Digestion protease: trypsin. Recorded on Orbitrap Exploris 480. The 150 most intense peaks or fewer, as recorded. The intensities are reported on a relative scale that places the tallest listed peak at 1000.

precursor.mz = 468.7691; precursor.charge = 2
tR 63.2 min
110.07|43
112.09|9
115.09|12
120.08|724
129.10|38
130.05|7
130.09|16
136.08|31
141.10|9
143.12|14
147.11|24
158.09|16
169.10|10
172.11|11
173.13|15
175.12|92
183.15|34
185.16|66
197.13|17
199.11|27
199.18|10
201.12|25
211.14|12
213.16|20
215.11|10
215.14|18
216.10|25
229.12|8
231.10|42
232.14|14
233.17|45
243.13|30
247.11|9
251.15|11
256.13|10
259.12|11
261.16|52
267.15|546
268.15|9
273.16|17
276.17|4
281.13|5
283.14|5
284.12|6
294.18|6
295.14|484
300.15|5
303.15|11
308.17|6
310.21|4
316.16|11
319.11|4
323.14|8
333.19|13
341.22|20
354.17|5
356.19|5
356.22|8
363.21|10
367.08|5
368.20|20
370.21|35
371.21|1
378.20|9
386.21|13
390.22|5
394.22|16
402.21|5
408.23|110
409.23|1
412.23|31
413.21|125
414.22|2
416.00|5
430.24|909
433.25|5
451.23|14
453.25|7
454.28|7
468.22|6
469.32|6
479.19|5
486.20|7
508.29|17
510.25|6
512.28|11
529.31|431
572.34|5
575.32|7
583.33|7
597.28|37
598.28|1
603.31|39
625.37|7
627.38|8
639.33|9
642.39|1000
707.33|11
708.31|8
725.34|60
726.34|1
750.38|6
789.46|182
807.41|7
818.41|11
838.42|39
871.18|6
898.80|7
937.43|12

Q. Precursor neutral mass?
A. Computed: 935.524 Da. Method: (m/z − 1.00728) × 2.

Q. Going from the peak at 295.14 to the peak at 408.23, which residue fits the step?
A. The spacing comes out at 113.09. That corresponds to leucine or isoleucine (L/I), residue mass 113.08.

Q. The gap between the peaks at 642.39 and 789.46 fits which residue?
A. The spacing comes out at 147.07. That corresponds to phenylalanine (F), residue mass 147.07.

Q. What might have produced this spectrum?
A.
  FFLVPTGR 99%

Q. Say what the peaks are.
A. y6 642.39, y4 430.24, imm(F) 120.08, a2 267.15, b2 295.14, y5 529.31, y7 789.46, y4-NH3 413.21, b3 408.23, y1 175.12, int. LV-CO 185.16, int. FL 261.16, int. FL-CO 233.17, y4-H2O 412.23, int. PT 199.11, int. LV 213.16, int. VP 197.13, y1-NH3 158.09, y2 232.14, y3 333.19, y3-NH3 316.16, y5-NH3 512.28, y2-NH3 215.11, int. PTG 256.13, imm(R-NH3) 112.09, a2 isotope 268.15, y6-NH3 625.37, b3-H2O 390.22, int. LVP 310.21, y4-NH3 isotope 414.22, b3 isotope 409.23

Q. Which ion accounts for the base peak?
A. At m/z 642.39 the ion is y6, which denotes the last 6 residues (LVPTGR), charge 1+.

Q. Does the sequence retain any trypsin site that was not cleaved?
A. There are none.

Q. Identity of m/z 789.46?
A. At m/z 789.46: y7, corresponding to the last 7 residues (FLVPTGR), charge 1+.